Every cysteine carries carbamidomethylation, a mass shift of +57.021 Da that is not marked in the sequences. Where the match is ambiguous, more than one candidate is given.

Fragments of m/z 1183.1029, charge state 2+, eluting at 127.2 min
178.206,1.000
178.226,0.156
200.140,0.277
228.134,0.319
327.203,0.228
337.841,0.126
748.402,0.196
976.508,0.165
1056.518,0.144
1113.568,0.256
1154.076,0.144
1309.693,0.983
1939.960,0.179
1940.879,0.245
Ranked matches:
1. NIVVGCENGLPVHLDESIFRP | 90%
Modified residues: only the fixed ones
Molecular formula: C104H165N29O32S
Mass error: +0.7 ppm
Share of listed intensity explained: 58%
Cleavages seen: 6 of 20
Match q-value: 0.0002
Measured neutral mass: 2364.191 Da
Order taken from the database: N1-I2, V4-L10, P11-V12, L14-D15, E16-P21
Fragment assignments: y6 = 748.40, y8 +LD = 976.51, y9 +H = 1113.57, y11 +PV = 1309.69, b2 +NI = 228.13, b3 +V = 327.20, b10 = 1056.52, a2 = 200.14

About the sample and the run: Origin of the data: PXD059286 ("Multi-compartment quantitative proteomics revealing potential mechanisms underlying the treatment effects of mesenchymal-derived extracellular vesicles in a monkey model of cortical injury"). The biological source of the sample is Macaca mulatta. Conditions of this sample: material: depleted plasma; health: cortical injury of primary motor cortex; time: 14 days after injury (before second infusion). Cleaved with trypsin. Mass spectrometer: Orbitrap Fusion Lumos. Fragmentation method: HCD.